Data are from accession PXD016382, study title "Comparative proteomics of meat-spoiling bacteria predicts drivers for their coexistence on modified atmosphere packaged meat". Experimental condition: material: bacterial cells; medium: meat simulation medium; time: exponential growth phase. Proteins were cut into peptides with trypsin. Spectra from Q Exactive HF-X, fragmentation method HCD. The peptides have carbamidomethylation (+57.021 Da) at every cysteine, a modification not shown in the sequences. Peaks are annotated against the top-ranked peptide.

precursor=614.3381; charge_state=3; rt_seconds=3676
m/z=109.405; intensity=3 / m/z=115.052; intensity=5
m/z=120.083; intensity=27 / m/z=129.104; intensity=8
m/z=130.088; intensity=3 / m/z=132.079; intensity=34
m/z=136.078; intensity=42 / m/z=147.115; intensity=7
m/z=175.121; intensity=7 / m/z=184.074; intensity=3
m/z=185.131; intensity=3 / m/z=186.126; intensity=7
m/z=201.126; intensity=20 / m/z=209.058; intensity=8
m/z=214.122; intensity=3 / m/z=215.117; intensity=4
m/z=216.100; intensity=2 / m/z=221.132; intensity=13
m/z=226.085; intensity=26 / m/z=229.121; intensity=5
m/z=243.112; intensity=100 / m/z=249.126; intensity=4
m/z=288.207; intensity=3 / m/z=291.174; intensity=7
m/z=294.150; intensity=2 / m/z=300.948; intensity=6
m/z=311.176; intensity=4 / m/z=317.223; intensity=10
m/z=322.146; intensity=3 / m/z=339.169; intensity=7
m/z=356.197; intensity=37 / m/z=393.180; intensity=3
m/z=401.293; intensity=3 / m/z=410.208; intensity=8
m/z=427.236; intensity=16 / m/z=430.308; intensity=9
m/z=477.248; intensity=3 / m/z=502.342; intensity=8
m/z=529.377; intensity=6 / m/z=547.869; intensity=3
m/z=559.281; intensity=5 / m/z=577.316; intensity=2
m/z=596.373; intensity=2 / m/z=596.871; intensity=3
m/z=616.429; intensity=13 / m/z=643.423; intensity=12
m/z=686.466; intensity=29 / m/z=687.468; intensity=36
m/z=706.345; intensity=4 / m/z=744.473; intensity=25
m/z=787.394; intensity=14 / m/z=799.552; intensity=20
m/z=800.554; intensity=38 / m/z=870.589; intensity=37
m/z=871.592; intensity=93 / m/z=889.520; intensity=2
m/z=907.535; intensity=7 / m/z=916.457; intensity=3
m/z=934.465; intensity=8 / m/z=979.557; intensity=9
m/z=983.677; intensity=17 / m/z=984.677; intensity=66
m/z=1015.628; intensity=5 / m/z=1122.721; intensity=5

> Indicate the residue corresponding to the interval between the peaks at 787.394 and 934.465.
The spacing of 147.071 matches phenylalanine (F), whose residue mass is 147.068.

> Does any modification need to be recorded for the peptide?
No, none.

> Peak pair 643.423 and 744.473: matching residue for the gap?
It works out to 101.050, which fits threonine (T) (residue mass 101.048).

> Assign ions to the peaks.
y1+ +K (147.115) | y3+ +GL (317.223) | y4+ +L (430.308) | y5+ +V (529.377) | y6+ +N (643.423) | y7+ +T (744.473) | y8+ +Y (907.535) | b2+ +DL (229.121) | b5+ +DKS (559.281) | b7+ +LD (787.394) | b8+ +F (934.465) | b12++ (706.345) | y1-H2O+ (129.104) | y1-NH3+ (130.088) | y8-H2O+ (889.520) | b8-H2O+ (916.457) | a2+ (201.126) | Imm-F (120.083) | Imm-Y (136.078)

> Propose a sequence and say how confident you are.
1. DLDKSLDFYTNVLGLK [firm]
Likely co-fragmented peptide: NQIAIALTLLR [z=2] - y1+ (175.121) | b2+ (243.112) | y2+ (288.207) | b3+ (356.197) | y3+ (401.293) | b4+ (427.236) | y4+ (502.342) | y6+ (686.466) | y7+ (799.552) | y8+ (870.589) | y9+ (983.677)